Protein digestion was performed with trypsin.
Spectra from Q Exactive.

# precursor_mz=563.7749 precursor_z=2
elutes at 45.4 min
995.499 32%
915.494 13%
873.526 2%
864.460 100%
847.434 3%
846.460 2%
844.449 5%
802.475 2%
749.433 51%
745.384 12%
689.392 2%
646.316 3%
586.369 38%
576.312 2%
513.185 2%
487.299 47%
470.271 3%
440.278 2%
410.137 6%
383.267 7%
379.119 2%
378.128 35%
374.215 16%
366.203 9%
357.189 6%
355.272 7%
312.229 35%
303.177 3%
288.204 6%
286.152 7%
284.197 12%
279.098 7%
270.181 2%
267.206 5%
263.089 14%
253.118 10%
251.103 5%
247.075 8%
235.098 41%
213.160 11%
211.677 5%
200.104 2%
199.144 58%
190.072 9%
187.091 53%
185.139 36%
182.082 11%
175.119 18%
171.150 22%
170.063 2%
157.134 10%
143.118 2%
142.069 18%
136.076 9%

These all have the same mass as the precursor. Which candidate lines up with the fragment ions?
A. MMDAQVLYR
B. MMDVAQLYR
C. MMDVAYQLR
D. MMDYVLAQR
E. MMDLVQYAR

Candidate D.

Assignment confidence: 0.99
Matched peaks: 136.076 Y immonium | 175.119 y1 | 200.104 AQ internal | 247.075 MD internal | 251.103 DY-28 internal | 263.089 b2 | 279.098 DY internal | 286.152 y2-17 | 303.177 y2 | 357.189 y3-17 | 374.215 y3 | 410.137 MDY internal | 470.271 y4-17 | 487.299 y4 | 586.369 y5 | 749.433 y6 | 847.434 y7-17 | 864.460 y7 | 995.499 y8
Likely also present: VLAVVENDLR/2 at m/z 564.33, with 213.160 b2 | 284.197 b3 | 288.204 y2 | 383.267 b4 | 646.316 y5 | 745.384 y6 | 844.449 y7 | 915.494 y8